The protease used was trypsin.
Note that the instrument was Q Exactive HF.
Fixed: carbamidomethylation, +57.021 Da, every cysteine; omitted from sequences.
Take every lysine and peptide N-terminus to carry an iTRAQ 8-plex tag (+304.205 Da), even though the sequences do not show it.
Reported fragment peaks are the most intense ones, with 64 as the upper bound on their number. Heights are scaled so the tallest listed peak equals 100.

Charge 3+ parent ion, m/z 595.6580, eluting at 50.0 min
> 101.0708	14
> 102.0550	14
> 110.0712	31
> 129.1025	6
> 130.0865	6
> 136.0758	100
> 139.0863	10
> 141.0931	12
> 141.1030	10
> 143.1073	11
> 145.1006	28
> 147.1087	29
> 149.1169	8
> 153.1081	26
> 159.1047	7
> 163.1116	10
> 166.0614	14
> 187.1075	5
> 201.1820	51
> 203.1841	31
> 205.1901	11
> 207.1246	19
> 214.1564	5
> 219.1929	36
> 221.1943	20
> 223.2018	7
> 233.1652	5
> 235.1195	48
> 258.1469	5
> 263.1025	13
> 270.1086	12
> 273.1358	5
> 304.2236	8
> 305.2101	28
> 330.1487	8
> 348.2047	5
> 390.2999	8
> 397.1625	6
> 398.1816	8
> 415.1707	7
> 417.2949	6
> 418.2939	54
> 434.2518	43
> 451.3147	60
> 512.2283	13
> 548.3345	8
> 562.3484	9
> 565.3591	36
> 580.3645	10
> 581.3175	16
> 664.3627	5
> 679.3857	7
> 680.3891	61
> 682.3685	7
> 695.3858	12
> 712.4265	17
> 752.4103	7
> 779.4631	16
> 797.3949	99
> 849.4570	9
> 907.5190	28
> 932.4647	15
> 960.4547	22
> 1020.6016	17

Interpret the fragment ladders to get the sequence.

Precursor m/z 595.6580, charge 3+, neutral mass 1783.952 Da.

y ions: C-terminus first, starting mass water plus a proton (19.018):
y1 451.3147: +432.2969 = K(+304.21)
y2 565.3591: +114.0444 = N
y3 712.4265: +147.0674 = F
The last y ion falls 1072.53 short of MH+, which corresponds to a gap, left open

b fragments, read from the N-terminus, starting with one proton (1.007):
b1 434.2518: +433.2445 = E with the terminal +304.21
b2 581.3175: +147.0657 = F
b3 682.3685: +101.0510 = T
b4 797.3949: +115.0264 = D
b5 960.4547: +163.0598 = Y

b 960.4547 plus y 712.4265 differs from the neutral mass plus two protons by 113.09 = L/I

Peptide match EFTDYLFNK; calc. mass 1783.961 Da. Caveat: nothing in these steps tells L from I.

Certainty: very strong, 99%
Fragment ions:
ion	m/z
imm(E)	102.0550
imm(Y)	136.0758
intact tag	305.2101
y3-NH3++	348.2047
b1+	434.2518
y1+	451.3147
y2-NH3+	548.3345
y2+	565.3591
b2+	581.3175
b3-H2O+	664.3627
b3+	682.3685
y3+	712.4265
b4+	797.3949
a5+	932.4647
b5+	960.4547
Further peaks fit a co-eluting peptide: IFDVQLPHYNPGDEK, 4+, precursor 595.82. Ions: b3+ 680.3891, y3+ 695.3858, y4+ 752.4103, y5+ 849.4570, b5+ 907.5190, b6+ 1020.6016